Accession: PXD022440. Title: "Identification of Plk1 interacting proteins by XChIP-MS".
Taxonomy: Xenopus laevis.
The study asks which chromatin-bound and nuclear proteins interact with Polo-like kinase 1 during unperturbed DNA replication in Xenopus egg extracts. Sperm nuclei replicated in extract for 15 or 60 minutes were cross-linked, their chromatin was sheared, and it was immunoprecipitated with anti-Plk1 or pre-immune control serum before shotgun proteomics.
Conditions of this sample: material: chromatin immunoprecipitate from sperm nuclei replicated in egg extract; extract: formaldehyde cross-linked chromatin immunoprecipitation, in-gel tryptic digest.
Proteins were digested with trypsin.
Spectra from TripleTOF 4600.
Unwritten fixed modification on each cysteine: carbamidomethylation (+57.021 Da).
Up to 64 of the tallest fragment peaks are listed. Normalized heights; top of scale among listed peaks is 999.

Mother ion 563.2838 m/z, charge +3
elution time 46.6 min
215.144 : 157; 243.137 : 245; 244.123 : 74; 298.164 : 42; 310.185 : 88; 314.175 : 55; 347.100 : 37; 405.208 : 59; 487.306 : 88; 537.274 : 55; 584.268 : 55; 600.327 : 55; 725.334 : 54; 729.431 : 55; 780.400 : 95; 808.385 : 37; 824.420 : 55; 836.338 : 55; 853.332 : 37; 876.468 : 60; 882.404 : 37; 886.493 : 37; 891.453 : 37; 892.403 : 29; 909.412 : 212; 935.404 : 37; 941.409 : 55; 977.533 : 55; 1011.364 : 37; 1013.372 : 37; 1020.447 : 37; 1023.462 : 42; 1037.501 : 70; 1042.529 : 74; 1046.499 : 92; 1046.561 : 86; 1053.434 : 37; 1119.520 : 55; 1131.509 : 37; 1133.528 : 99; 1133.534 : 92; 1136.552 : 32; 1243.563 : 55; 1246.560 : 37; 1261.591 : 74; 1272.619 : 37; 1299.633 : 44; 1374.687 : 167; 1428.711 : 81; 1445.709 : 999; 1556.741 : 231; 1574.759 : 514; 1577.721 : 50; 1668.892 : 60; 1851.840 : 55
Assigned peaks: [(215.144, "a2"), (243.137, "b2"), (310.185, "y2"), (314.175, "b3"), (780.400, "y6"), (892.403, "y7-NH3"), (1046.499, "y8"), (1133.528, "y9"), (1243.563, "y10-H2O"), (1261.591, "y10"), (1374.687, "y11"), (1428.711, "y12-NH3"), (1445.709, "y12"), (1556.741, "y13-H2O"), (1574.759, "y13")]
Candidate: IEALQSHENEQVYK
Confidence: 99%
Monoisotopic mass: 1686.8213 Da
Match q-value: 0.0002
Observed mass: 1686.830 Da